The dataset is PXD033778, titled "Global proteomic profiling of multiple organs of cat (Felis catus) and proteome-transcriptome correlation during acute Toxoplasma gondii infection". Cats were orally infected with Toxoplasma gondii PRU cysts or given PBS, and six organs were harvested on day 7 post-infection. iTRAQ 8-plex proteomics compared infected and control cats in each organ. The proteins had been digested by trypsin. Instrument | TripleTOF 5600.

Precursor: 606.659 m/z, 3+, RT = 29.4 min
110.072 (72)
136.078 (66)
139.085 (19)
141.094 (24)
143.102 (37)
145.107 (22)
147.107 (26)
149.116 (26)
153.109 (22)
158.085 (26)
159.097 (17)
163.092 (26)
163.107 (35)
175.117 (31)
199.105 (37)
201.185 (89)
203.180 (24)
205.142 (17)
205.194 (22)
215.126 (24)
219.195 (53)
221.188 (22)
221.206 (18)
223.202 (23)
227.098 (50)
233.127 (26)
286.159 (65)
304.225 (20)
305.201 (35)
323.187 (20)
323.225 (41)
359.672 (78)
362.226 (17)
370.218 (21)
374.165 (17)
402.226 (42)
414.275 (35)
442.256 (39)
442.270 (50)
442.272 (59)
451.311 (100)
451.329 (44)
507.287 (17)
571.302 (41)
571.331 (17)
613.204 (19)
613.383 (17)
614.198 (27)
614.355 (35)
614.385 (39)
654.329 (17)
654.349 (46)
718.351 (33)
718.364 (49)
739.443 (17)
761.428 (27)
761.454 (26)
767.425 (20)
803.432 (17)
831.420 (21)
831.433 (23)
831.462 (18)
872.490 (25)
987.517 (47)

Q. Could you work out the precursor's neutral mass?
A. It comes to 1816.955 Da, via (m/z − 1.00728) × 3.

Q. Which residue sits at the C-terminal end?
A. Residue: lysine (K).

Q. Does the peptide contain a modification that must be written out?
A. Yes. The peptide carries the following: an iTRAQ 8-plex tag on the N-terminus, oxidation on M3 and an iTRAQ 8-plex tag on K9.

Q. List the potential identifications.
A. (itraq8)-HEM(ox)LPEFYK(itraq8)
Match probability: 0.99
Not ruled out: nothing close

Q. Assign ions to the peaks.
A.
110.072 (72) Imm-H
136.078 (66) Imm-Y
139.085 (19) unassigned
141.094 (24) unassigned
143.102 (37) unassigned
145.107 (22) unassigned
147.107 (26) unassigned
149.116 (26) unassigned
153.109 (22) unassigned
158.085 (26) unassigned
159.097 (17) unassigned
163.092 (26) unassigned
163.107 (35) unassigned
175.117 (31) unassigned
199.105 (37) unassigned
201.185 (89) unassigned
203.180 (24) unassigned
205.142 (17) unassigned
205.194 (22) unassigned
215.126 (24) unassigned
219.195 (53) unassigned
221.188 (22) unassigned
221.206 (18) unassigned
223.202 (23) unassigned
227.098 (50) unassigned
233.127 (26) unassigned
286.159 (65) b2^2+
304.225 (20) unassigned
305.201 (35) unassigned
323.187 (20) unassigned
323.225 (41) unassigned
359.672 (78) b3^2+
362.226 (17) unassigned
370.218 (21) unassigned
374.165 (17) unassigned
402.226 (42) unassigned
414.275 (35) a1
442.256 (39) unassigned
442.270 (50) unassigned
442.272 (59) b1
451.311 (100) y1
451.329 (44) unassigned
507.287 (17) unassigned
571.302 (41) unassigned
571.331 (17) unassigned
613.204 (19) unassigned
613.383 (17) unassigned
614.198 (27) unassigned
614.355 (35) unassigned
614.385 (39) y2
654.329 (17) unassigned
654.349 (46) b3-CH4SO
718.351 (33) b3
718.364 (49) unassigned
739.443 (17) unassigned
761.428 (27) unassigned
761.454 (26) y3
767.425 (20) unassigned
803.432 (17) unassigned
831.420 (21) unassigned
831.433 (23) b4
831.462 (18) unassigned
872.490 (25) y4-H2O
987.517 (47) unassigned

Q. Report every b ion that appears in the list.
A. b1, b2, b3 and b4.

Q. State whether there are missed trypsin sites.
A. Missed sites: 0.

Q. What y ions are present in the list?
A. y1, y2 and y3.